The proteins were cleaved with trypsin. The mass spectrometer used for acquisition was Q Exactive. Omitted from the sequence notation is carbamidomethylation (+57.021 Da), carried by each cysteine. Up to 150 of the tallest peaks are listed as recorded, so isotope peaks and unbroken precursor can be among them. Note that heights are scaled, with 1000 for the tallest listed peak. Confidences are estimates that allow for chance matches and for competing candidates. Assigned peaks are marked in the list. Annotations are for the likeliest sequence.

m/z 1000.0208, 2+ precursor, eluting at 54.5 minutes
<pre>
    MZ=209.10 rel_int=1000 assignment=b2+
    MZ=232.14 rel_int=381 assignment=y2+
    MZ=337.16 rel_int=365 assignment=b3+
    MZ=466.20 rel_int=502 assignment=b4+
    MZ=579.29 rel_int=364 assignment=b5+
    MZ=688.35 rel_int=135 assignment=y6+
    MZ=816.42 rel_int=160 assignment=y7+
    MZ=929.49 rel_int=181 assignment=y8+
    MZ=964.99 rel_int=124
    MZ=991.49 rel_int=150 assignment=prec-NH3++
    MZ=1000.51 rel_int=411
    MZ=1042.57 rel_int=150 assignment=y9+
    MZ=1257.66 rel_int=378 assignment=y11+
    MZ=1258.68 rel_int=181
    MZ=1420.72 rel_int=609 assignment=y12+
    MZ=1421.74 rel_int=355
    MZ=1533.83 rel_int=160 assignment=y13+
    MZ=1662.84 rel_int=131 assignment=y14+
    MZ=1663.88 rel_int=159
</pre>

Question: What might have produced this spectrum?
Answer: AHQEIYNTLLQVLEDGR
Assignment confidence: very strong

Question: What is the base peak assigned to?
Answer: The ion b2+ gives the peak at m/z 209.10; it corresponds to the first 2 residues (AH), charge 1+.

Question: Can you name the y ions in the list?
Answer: y2, y6, y7, y8, y9, y11, y12, y13 and y14.